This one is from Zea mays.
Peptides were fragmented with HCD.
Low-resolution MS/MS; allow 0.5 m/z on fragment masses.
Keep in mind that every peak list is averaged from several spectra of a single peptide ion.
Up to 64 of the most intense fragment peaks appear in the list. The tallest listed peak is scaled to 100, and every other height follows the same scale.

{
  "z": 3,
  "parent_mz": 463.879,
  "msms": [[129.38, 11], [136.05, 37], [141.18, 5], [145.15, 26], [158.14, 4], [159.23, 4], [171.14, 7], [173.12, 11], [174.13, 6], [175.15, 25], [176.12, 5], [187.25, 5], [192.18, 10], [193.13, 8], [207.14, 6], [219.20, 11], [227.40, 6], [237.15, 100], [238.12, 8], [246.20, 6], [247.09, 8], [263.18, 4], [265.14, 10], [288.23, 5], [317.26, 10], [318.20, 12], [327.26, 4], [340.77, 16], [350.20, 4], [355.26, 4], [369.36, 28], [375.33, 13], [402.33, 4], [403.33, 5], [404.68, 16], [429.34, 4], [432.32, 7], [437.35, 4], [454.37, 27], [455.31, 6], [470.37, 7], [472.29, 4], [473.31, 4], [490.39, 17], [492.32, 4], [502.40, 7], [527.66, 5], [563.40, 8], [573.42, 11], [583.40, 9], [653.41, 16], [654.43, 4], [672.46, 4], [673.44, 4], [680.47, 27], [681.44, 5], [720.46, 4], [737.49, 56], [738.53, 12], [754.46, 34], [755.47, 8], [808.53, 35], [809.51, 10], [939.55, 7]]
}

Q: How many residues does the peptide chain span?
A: Length: 13 residues.

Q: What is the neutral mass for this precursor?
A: The value is 1388.615 Da, the product of (m/z − 1.00728) and 3.

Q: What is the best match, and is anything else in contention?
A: TYADMAGPEHAAR (0.99)

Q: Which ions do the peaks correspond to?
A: 175.15: y1; 246.20: y2; 317.26: y3; 159.23: y3^2; 454.37: y4; 583.40: y5; 680.47: y6; 340.77: y6^2; 737.49: y7; 369.36: y7^2; 808.53: y8; 939.55: y9; 470.37: y9^2; 563.40: y11^2; 265.14: b2; 653.41: b6; 327.26: b6^2; 437.35: y4-NH3; 720.46: y7-NH3; 237.15: a2; 318.20: b6-H2O^2 or b3-H2O; 136.05: imm. Y; 455.31: y4 iso1; 654.43: b6 iso1; 681.44: y6 iso1; 738.53: y7 iso1; 809.51: y8 iso1

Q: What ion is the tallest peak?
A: m/z 237.15 corresponds to a2, i.e. the first 2 residues (TY), charge 1+, minus CO.

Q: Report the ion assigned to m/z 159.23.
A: m/z 159.23 represents y3^2, namely the last 3 residues (AAR), charge 2+.

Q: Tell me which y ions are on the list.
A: y1, y2, y3, y4, y5, y6, y7, y8, y9 and y11.